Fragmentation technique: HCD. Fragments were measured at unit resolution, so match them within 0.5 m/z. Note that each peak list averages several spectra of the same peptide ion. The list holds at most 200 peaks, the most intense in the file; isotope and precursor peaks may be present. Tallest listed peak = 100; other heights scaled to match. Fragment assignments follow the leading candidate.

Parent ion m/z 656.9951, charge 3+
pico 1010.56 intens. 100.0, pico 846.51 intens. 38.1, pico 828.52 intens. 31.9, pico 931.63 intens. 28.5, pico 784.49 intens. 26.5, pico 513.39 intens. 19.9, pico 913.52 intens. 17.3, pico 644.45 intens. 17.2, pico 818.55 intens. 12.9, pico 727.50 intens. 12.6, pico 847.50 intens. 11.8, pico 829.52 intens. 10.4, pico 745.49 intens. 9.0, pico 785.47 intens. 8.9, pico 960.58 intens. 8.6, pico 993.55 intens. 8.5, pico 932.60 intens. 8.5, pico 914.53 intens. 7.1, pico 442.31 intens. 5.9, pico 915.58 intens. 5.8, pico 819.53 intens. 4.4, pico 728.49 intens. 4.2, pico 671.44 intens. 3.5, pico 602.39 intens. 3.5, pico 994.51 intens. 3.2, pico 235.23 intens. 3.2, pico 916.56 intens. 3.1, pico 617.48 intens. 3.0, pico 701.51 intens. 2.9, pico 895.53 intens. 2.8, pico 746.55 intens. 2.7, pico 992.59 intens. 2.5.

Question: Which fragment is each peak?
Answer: 784.49 (y6+); 913.52 (y7+ +E); 1010.56 (y8+ +P); 442.31 (b4+); 513.39 (b5+ +A); 644.45 (b6+ +M); 745.49 (b7+ +T); 846.51 (b8+ +T); 895.53 (y7-H2O+); 992.59 (y8-H2O+); 993.55 (y8-NH3+); 727.50 (b7-H2O+); 818.55 (a8+); 931.63 (a9+); 828.52 (b8-H2O+ or y14++); 746.55 (b7+ isotope); 785.47 (y6+ isotope); 847.50 (b8+ isotope); 914.53 (y7+ isotope); 994.51 (y8-NH3+ isotope)

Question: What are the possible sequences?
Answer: {"RVGEAMTTLPENFNPHR": "very high"}

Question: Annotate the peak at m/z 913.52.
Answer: The ion at m/z 913.52 is y7+, corresponding to the last 7 residues (ENFNPHR), charge 1+.